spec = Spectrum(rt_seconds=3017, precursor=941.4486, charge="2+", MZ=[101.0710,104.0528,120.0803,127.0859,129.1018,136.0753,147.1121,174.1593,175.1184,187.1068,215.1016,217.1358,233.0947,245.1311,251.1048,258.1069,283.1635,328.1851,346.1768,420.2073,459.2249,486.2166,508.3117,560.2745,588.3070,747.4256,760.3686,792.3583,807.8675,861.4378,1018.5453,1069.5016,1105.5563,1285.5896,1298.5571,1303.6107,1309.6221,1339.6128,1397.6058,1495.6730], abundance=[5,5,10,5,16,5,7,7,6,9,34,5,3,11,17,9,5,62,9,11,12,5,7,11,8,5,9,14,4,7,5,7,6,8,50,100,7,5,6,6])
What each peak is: imm. Q at 101.0710, imm. M at 104.0528, y1-H2O+ at 129.1018, y1+ at 147.1121, y4+ at 420.2073, y7+ at 747.4256, y15-CH4SO++ at 760.3686, y15++ at 792.3583, y10+ at 1018.5453, y11+ at 1105.5563
Possible identities:
#1 IGQPM(+15.99)SM(+15.99)SAAETLIGSEK (prob. 90%)
Modifications: oxidation on M5 and oxidation on M7 | Molecular formula: C77H132N20O30S2 | Error: -1.8 ppm | Bond coverage: 6 of 17 | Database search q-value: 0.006 | Protein match: Phosphate acetyltransferase (pta, Q9KT08) | Neutral mass: 1880.883 Da | Order taken from the database: I1-Q3, P4-M7, A9-E11, T12-I14, G15-E17

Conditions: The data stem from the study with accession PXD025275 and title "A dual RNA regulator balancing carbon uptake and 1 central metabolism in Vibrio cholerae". Sample from Vibrio cholerae O1 biovar El Tor str. N16961. Sample details: material: cell lysate immunoprecipitate; genotype: wild type with SPA-tagged vcdP over-expression plasmid; treatment: anti-FLAG pull-down; medium: LB; time: mid-log phase. Digestion enzyme: trypsin. The spectra come from Q Exactive Plus, and fragmentation was by HCD.